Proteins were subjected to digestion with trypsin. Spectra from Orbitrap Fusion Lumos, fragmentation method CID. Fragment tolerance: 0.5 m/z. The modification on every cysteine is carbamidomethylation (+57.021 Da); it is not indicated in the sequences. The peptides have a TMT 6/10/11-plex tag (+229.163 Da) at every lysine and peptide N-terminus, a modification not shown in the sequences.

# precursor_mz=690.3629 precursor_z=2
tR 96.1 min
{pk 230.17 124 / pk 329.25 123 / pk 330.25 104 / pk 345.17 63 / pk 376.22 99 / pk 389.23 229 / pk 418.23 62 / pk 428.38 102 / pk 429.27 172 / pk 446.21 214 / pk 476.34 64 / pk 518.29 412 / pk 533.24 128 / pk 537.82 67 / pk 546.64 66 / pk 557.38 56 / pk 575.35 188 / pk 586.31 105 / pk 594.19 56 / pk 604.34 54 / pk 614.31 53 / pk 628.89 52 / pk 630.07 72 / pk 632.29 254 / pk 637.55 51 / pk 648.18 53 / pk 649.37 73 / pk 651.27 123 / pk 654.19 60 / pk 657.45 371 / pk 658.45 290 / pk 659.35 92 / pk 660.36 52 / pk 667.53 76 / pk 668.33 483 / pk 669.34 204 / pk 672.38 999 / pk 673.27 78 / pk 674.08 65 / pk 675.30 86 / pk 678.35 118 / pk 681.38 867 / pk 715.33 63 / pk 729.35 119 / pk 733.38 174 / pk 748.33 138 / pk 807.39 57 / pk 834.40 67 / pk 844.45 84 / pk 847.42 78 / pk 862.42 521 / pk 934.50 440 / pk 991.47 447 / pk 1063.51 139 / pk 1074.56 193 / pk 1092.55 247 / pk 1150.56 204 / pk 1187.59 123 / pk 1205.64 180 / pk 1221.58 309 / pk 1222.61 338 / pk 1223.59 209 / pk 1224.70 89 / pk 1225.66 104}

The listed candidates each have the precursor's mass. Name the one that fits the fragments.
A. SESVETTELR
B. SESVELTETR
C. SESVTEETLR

Candidate C. b and y ions matched in the spectrum: 11 for A, 8 for B and 14 for C.

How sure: 0.99
Marked peaks: [(389.23, "y3"), (518.29, "y4"), (748.33, "y6"), (847.42, "y7"), (934.50, "y8"), (1063.51, "y9"), (446.21, "b2"), (533.24, "b3"), (632.29, "b4"), (733.38, "b5"), (862.42, "b6"), (991.47, "b7"), (1092.55, "b8"), (1205.64, "b9"), (614.31, "b4-H2O"), (715.33, "b5-H2O"), (844.45, "b6-H2O"), (1074.56, "b8-H2O"), (1187.59, "b9-H2O"), (418.23, "a2"), (604.34, "a4"), (834.40, "a6"), (681.38, "precursor-H2O^2")]